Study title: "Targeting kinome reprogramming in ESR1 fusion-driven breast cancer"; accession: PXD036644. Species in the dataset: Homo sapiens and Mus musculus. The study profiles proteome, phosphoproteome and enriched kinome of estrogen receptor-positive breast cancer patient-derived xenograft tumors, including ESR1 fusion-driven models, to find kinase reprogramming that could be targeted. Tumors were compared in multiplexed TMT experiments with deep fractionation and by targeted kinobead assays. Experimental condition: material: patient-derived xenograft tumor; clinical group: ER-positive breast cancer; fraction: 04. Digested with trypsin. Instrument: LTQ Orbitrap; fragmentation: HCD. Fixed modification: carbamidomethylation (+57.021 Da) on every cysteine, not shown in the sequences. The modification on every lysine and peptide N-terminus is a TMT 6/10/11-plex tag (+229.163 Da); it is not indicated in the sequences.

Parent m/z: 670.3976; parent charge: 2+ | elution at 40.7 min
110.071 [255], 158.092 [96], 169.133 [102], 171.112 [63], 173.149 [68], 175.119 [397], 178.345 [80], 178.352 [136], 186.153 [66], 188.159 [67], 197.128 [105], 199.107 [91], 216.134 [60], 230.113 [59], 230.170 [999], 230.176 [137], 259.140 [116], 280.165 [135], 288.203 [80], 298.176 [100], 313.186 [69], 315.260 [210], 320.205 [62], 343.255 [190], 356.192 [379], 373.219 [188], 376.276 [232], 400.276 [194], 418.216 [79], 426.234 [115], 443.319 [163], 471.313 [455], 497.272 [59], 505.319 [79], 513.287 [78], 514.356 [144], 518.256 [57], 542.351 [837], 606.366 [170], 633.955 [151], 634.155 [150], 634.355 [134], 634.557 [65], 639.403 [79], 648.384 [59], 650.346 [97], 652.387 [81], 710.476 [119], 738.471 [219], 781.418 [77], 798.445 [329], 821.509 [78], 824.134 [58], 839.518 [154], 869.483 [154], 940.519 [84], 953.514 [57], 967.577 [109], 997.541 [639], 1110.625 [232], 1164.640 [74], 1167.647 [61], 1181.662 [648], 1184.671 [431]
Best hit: LGAAPVTQPTR
ID confidence: high
Modified residues: only the fixed ones | Elemental formula: C56[13C]4H103N16[15N]O17 | Calculated monoisotopic mass: 1338.7822 Da | Intensity explained: 63% | Cleavages seen: 9 of 10 | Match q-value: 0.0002
Explained peaks: y1 +R (175.12), y3 +PT (373.22), y7 (798.45), y8 +A (869.48), y9 +A (940.52), y10 +G (997.54), b1 +L (343.26), b2 +G (400.28), b3 +A (471.31), b4 +A (542.35), b5 +P (639.40), b6 +V (738.47), b7 +T (839.52), b8 +Q (967.58), y1-NH3 (158.09), y2-NH3 (259.14), y3-NH3 (356.19), y7-NH3 (781.42), b7-H2O (821.51), a1 (315.26), a3 (443.32), a4 (514.36), a6 (710.48), internal-PV-CO (169.13), internal-PT-CO (171.11), internal-PV (197.13), internal-PT (199.11), internal-TQ (230.11), internal-PVT-H2O (280.17), internal-PVT (298.18), internal-PVTQ (426.23), cleaved tag (230.17)